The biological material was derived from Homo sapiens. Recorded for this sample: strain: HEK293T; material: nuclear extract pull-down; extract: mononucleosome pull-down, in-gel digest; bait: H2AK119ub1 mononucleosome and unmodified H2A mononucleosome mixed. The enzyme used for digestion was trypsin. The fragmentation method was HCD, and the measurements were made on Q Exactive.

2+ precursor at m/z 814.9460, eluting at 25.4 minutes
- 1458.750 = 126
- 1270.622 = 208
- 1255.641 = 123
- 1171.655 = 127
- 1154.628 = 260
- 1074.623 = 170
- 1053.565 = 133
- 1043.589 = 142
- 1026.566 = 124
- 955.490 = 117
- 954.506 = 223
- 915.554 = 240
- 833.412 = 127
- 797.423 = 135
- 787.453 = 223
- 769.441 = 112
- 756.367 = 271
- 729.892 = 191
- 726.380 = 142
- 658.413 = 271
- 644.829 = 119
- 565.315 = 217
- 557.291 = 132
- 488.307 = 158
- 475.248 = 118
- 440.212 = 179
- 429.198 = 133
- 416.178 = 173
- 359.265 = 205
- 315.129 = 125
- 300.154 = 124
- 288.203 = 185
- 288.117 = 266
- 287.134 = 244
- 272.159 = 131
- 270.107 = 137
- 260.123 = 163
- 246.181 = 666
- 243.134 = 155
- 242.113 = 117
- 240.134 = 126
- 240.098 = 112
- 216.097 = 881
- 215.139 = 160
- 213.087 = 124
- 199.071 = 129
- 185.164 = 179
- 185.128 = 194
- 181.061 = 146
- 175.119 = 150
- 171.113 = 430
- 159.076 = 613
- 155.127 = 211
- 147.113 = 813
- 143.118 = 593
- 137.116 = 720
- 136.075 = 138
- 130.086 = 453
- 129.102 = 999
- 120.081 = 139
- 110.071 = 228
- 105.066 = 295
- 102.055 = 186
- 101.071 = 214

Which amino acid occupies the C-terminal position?
Lysine, written K.

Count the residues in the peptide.
14 residues in total.

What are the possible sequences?
GITE[+57.0215]QQKEGLEIVK
Reliability: 90%

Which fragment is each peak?
101.07	imm Q
102.06	imm E
129.10	y1-H2O
130.09	y1-NH3
143.12	a2
147.11	y1
171.11	b2
246.18	y2
272.16	b3
300.15	internal EGL
359.27	y3
416.18	internal TE[+57.0215]Q
429.20	internal EGLE
440.21	b4-H2O
488.31	y4
658.41	y6
729.89	y12++
769.44	y7-H2O
787.45	y7
915.55	y8
1154.63	y10-NH3
1171.66	y10
1270.62	b11